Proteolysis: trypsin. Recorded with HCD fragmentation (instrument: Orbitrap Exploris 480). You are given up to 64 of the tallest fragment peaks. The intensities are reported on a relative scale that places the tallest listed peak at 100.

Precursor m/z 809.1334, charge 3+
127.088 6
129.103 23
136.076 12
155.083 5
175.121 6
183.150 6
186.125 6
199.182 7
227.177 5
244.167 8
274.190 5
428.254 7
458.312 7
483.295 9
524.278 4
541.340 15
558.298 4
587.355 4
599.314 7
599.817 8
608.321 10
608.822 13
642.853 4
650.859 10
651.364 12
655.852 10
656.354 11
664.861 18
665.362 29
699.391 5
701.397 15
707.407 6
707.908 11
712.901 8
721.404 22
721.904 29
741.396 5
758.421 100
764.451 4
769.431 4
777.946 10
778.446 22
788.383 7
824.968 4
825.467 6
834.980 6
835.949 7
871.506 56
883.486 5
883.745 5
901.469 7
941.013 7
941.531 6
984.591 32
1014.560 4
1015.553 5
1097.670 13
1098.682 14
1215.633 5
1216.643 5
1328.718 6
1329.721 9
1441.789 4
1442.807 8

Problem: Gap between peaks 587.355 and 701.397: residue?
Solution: A gap of 114.042 fits asparagine (N), residue mass 114.043.

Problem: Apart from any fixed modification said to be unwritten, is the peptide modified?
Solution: No, none.

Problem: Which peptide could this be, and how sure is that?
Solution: GKELLKSEGGDTLLLLGNEAIVR, very high

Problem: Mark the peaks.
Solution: 175.121 y_1 | 186.125 b_2 | 199.182 internal LL-CO | 227.177 internal LL | 274.190 y_2 | 428.254 b_4 | 458.312 y_4 | 541.340 b_5 | 587.355 y_5 | 599.314 b_12-H2O^2+ | 599.817 b_12-H2O^2+ isotope | 608.321 b_12^2+ | 608.822 b_12^2+ isotope | 655.852 b_13-H2O^2+ | 656.354 b_13-NH3^2+ | 664.861 b_13^2+ | 701.397 y_6 | 721.404 b_14^2+ | 721.904 b_14^2+ isotope | 741.396 y_7-NH3 | 758.421 y_7 | 769.431 b_15-NH3^2+ | 777.946 b_15^2+ | 871.506 y_8 | 984.591 y_9 | 1097.670 y_10 | 1098.682 y_10 isotope | 1215.633 b_12 | 1216.643 b_12 isotope | 1328.718 b_13 | 1329.721 b_13 isotope | 1441.789 b_14

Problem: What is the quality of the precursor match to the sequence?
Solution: The calculated m/z comes out at 809.1269, for an error of +8.1 ppm.

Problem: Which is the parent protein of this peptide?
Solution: Indolepyruvate oxidoreductase subunit IorA (iorA, A0A4P6HRN3, Solidesulfovibrio carbinolicus), residues 2 to 24.